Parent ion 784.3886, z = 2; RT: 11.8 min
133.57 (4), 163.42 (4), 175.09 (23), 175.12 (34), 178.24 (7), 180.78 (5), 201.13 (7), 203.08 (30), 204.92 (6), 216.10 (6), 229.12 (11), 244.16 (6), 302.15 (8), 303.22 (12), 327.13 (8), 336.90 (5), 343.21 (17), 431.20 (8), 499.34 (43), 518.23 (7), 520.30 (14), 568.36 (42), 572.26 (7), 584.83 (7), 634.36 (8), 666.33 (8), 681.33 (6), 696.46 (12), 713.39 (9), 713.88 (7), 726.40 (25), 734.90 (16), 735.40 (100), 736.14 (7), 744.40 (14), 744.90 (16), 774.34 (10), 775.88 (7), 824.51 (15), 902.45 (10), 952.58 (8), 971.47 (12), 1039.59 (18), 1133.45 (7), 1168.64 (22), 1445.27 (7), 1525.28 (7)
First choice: AMVESQQKS[+79.9663]PVKR - 0.99
Modified residues: phosphorylation on S9
Molecular formula: C62H111N20O23PS
Theoretical neutral mass: 1566.7589 Da
Precursor mass error: +2.4 ppm
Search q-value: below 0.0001
Precursor neutral mass: 1566.763 Da
Explained peaks: a2 (175.09) | y1 (175.12) | int. VE-CO (201.13) | b2 (203.08) | int. SQ (216.10) | int. VE (229.12) | b3 (302.15) | y2 (303.22) | b4 (431.20) | y4 (499.34) | b5 (518.23) | y9-H3PO4++ (520.30) | y5-H3PO4 (568.36) | y10-H3PO4++ (584.83) | y11-H3PO4++ (634.36) | y5 (666.33) | y6-H3PO4 (696.46) | precursor-H3PO4++ (735.40) | b7 (774.34) | precursor-NH3++ (775.88) | y7-H3PO4 (824.51) | b8 (902.45) | b9-H3PO4 (971.47) | y9-H3PO4 (1039.59) | y10-H3PO4 (1168.64)

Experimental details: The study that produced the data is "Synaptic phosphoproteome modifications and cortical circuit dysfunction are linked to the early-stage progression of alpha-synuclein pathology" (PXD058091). The specimen is from Mus musculus. The sample: strain: C57; material: sensorimotor cortex homogenate; treatment: monomeric alpha-synuclein (control); time: 3 months post-injection; extract: phosphopeptide enrichment (PolyMAC). Digestion of the proteins employed trypsin. Instrument: Orbitrap Fusion Lumos; fragmentation: HCD.